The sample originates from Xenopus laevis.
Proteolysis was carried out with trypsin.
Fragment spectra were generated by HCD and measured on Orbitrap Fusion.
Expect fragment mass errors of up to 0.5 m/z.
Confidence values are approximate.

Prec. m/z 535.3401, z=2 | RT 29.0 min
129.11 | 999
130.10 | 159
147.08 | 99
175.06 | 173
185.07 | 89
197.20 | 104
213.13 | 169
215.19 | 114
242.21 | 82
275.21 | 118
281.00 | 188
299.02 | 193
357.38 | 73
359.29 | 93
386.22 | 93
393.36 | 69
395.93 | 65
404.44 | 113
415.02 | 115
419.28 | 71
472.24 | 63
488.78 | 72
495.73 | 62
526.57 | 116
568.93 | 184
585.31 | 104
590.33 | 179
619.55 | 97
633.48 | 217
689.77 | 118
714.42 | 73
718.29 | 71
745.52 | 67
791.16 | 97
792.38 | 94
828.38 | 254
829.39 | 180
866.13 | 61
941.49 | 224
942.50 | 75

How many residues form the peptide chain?
It has 9 residues.

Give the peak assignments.
175.06 → y1+
242.21 → b2+
359.29 → y3+
415.02 → y7++
472.24 → y4+
526.57 → precursor-H2O++
585.31 → y5+
714.42 → y6+
828.38 → y7+
941.49 → y8+
942.50 → y8+ iso1

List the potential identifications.
KLNEILLAR
How sure: high, 99%